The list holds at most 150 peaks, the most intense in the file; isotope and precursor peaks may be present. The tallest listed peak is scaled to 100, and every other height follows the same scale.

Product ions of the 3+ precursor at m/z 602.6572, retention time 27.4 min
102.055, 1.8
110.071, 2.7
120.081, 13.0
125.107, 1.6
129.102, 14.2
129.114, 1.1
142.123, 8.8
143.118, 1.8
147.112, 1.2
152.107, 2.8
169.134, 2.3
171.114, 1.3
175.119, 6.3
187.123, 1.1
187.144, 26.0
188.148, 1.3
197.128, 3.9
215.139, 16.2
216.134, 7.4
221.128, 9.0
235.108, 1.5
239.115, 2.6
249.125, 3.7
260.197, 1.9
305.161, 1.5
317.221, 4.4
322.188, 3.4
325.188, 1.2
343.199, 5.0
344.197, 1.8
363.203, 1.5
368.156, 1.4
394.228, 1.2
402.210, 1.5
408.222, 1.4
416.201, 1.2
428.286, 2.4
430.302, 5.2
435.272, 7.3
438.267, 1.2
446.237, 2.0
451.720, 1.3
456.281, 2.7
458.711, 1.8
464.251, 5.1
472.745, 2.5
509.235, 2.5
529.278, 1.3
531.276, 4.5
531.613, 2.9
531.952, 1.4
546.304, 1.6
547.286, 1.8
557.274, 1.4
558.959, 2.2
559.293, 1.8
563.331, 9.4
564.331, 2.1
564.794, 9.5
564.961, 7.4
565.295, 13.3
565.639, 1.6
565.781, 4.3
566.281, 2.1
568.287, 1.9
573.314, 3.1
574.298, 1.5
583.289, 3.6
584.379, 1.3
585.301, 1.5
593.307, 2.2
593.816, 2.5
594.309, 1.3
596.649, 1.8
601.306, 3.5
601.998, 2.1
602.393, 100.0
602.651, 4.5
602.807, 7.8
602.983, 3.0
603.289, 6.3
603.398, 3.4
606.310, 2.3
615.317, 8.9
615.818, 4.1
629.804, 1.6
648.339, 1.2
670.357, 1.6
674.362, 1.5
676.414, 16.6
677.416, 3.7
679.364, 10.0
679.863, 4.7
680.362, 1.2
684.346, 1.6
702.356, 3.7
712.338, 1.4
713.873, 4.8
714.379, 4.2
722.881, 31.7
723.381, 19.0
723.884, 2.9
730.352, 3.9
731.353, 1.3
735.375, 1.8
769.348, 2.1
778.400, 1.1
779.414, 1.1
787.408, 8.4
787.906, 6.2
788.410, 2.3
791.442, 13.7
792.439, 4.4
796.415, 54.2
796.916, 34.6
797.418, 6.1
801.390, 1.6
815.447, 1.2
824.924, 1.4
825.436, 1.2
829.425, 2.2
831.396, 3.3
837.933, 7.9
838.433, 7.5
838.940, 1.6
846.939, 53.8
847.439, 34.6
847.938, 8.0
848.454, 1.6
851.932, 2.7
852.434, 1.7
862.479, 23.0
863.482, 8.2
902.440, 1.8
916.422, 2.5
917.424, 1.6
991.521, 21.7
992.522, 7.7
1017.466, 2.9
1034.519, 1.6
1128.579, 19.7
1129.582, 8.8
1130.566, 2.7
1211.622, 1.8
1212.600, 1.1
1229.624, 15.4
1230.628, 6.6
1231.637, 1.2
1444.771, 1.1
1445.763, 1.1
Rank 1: ITFSKTHEADLQLFR
ID confidence: firm
PTMs: none; Calculated monoisotopic mass: 1804.9472 Da; Bonds covered: 14 of 14; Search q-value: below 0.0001; Protein match: starch synthase (Amuc_1869, B2UN72); Measured neutral mass: 1804.950 Da; Order taken from the database: none
Annotated peaks: 102.06 (E immonium); 110.07 (H immonium); 120.08 (F immonium); 129.11 (R immonium); 175.12 (y1); 187.14 (a2); 188.15 (a2 isotope); 197.13 (b2-H2O); 215.14 (b2); 216.13 (int SK); 221.13 (int TF-CO); 235.11 (int FS); 239.12 (int TH); 249.13 (int TF); 305.16 (y2-NH3); 322.19 (y2); 344.20 (b3-H2O); 363.20 (int FSK); 368.16 (int THE); 408.22 (b7++); 435.27 (y3); 464.25 (int TFSK); 472.75 (b8++); 531.28 (y13+++); 531.61 (y13+++ isotope); 531.95 (y13+++ 2nd isotope); 546.30 (y4-NH3); 563.33 (y4); 564.33 (y4 isotope); 564.79 (y9++); 564.96 (y14+++); 565.30 (y14+++ isotope); 565.78 (b10++); 566.28 (b10++ isotope); 596.65 (prec-H2O+++); 606.31 (y10-H2O++); 615.32 (y10++); 615.82 (y10++ isotope); 670.36 (y11-H2O++); 676.41 (y5); 677.42 (y5 isotope); 679.36 (y11++); 679.86 (y11++ isotope); 680.36 (y11++ 2nd isotope); 713.87 (y12-H2O++); 714.38 (y12-H2O++ isotope); 722.88 (y12++); 723.38 (y12++ isotope); 723.88 (y12++ 2nd isotope); 787.41 (y13-H2O++); 787.91 (y13-H2O++ isotope); 788.41 (y13-H2O++ 2nd isotope); 791.44 (y6); 792.44 (y6 isotope); 796.42 (y13++); 796.92 (y13++ isotope); 797.42 (y13++ 2nd isotope); 815.45 (b7); 837.93 (y14-H2O++); 838.43 (y14-H2O++ isotope); 838.94 (y14-H2O++ 2nd isotope); 846.94 (y14++); 847.44 (y14++ isotope); 847.94 (y14++ 2nd isotope); 862.48 (y7); 863.48 (y7 isotope); 991.52 (y8); 992.52 (y8 isotope); 1128.58 (y9); 1129.58 (y9 isotope); 1211.62 (y10-H2O); 1212.60 (y10-NH3); 1229.62 (y10); 1230.63 (y10 isotope); 1231.64 (y10 2nd isotope)

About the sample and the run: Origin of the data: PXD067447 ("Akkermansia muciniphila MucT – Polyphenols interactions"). The sample material stems from Akkermansia muciniphila ATCC BAA-835. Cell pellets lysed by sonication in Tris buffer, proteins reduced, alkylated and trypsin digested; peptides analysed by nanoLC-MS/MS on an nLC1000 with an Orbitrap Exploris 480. Experimental condition: strain: MucT (ATCC BAA-835); material: cells; medium: basal medium; treatment: vehicle control; time: 21 h. For digestion, trypsin was used. Run on Orbitrap Exploris 480, fragmented with HCD.